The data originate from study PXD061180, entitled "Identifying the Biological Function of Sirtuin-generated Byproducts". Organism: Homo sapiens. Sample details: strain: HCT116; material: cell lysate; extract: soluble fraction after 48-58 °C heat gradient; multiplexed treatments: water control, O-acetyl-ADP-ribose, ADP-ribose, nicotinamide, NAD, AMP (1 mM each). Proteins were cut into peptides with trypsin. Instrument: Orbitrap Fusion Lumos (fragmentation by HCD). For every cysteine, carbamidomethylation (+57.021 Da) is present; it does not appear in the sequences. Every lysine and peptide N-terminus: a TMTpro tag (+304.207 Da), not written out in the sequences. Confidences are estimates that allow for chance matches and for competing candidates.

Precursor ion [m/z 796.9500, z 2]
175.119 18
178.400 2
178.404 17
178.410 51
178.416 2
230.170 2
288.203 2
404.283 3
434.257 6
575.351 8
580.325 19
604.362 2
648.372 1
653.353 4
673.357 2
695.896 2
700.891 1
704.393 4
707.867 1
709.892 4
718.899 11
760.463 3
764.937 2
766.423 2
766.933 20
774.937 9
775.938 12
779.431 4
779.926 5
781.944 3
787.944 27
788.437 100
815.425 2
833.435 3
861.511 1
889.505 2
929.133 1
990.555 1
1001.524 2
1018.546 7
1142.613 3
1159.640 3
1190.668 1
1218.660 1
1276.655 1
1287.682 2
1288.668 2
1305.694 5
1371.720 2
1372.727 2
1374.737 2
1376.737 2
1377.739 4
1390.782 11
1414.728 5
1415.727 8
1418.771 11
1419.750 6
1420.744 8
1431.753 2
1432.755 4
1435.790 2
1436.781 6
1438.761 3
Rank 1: EGIREETVSLR - very high
Intensity explained: 55%
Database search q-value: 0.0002
Protein match: Proteasome subunit beta type-1 (PSMB1, P20618)
Species: Homo sapiens
Neutral mass: 1591.885 Da
Order taken from the database: G2-I3, T7-V8
Labelled peaks:
788.44 parent-NH3++
787.94 parent-H2O++
580.33 y10++
175.12 y1
1390.78 a10
1418.77 b10
575.35 y5
1018.55 b6
434.26 b1
1305.69 b9
709.89 b10++
704.39 y6
653.35 b9++
1159.64 y10
1142.61 y10-NH3
833.44 y7
760.46 b4
815.43 y7-H2O
889.51 b5
1287.68 b9-H2O
288.20 y2
1001.52 b6-NH3
1288.67 b9-NH3
604.36 b3
1218.66 b8
861.51 a5
990.56 a6
700.89 b10-H2O++
1190.67 a8